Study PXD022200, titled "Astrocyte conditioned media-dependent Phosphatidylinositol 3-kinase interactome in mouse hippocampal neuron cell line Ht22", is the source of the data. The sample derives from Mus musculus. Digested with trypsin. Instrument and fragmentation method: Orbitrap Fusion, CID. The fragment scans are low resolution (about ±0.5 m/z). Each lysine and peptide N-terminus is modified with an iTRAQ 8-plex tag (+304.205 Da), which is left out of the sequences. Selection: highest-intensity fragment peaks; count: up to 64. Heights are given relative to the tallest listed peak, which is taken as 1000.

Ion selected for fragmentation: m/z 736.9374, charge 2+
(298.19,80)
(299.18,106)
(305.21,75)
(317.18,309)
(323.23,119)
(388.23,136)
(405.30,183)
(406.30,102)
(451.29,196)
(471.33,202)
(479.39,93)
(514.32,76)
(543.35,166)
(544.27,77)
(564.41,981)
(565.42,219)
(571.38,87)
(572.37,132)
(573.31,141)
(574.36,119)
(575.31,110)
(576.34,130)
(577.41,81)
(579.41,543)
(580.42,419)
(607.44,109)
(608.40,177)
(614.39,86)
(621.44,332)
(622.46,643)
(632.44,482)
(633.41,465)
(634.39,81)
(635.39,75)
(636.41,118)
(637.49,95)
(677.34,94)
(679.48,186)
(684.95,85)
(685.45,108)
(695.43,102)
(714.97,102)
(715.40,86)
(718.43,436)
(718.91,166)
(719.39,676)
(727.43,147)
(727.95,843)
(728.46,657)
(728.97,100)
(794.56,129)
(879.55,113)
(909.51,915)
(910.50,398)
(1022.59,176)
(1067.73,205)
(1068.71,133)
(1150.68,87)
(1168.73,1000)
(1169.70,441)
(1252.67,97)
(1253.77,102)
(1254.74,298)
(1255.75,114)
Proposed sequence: TSTTVDLK, probability 98%
Formula: C50[13C]14H113N15[15N]2O21
Calculated monoisotopic mass: 1471.8707 Da
Intensity explained: 32%
Bond coverage: 6 of 7
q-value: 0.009
Measured neutral mass: 1471.860 Da
Order not fixed by the main ion series: S2-T3
Peak identities:
b1	406.30
y1	451.29
y2	564.41
y2 iso1	565.42
b3-18	576.34
b4-18	677.34
y3	679.48
b4	695.43
precursor-18^2	727.95
b5	794.56
y5	879.55
b6	909.51
b6 iso1	910.50
b7	1022.59
y7	1067.73
y7 iso1	1068.71